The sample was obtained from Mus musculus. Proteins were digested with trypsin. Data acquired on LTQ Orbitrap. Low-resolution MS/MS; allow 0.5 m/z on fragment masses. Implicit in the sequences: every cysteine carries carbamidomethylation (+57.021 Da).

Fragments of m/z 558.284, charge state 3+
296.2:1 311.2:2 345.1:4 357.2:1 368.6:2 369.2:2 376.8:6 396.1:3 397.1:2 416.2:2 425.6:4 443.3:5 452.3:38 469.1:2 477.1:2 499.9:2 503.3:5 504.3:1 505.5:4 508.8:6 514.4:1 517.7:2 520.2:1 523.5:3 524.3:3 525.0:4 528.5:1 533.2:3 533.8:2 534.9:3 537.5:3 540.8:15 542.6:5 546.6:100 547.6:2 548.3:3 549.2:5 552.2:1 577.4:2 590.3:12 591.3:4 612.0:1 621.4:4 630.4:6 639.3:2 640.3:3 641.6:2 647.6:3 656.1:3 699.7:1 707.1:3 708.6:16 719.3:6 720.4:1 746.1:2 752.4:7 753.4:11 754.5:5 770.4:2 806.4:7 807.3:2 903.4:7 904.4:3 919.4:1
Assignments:
y9++ 452.3
y14++ 708.6
y6 590.3
b7-NH3 753.4
y9 903.4
y8 806.4
b7-H2O 752.4
y7 719.3
y12++ 630.4
y10++ 508.8
b7-NH3 13C 754.5
y5 503.3
y3 345.1
y6 13C 591.3
y9 13C 904.4
b6-NH3 640.3
b5-H2O 524.3
b4-H2O 396.1
y8 13C 807.3
y4 416.2
b6-H2O 639.3
y7 13C 720.4
y5 13C 504.3
Sequence: QEGVKDLPSESSAPTK (confidence 0.99)
Modified residues: none
Calculated monoisotopic mass: 1671.8315 Da
Backbone bonds with an ion: 10 of 15
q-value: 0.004
Source protein: PDZ domain-containing protein 8 (Pdzd8, B9EJ80)
Protein positions: 648-663
Species: Mus musculus
Neutral mass: 1671.830 Da